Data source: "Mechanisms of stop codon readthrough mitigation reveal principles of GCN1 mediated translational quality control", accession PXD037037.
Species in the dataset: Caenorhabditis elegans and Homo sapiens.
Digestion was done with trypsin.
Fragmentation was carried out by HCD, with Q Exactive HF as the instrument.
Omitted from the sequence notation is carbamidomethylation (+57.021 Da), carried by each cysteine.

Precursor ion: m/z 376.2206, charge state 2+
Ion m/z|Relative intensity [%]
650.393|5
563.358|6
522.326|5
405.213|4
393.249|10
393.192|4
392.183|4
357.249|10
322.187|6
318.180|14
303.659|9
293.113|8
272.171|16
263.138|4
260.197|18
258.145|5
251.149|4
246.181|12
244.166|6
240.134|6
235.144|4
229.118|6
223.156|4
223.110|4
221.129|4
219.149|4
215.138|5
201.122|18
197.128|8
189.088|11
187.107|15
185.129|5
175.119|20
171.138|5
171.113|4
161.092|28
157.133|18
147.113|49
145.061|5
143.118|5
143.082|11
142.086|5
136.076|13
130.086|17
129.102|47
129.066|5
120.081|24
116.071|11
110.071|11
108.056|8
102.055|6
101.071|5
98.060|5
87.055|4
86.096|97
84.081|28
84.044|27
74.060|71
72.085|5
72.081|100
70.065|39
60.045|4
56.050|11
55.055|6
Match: TSGIFVK (60%) or none of these (40%)
Precursor neutral mass: 750.427 Da
Explained peaks: 147.113 y1, 246.181 y2, 393.249 y3, 563.358 y5, 650.393 y6, 189.088 b2, 129.102 y1-H2O, 130.086 y1-NH3, 74.060 a1, 161.092 a2, 143.118 int GI-CO, 145.061 int SG, 171.113 int GI, 240.134 int SGI-H2O, 258.145 int SGI, 318.180 int GIF, 405.213 int SGIF, 60.045 imm. S, 72.081 imm. V, 84.081 imm. K-NH3, 86.096 imm. L/I, 120.081 imm. F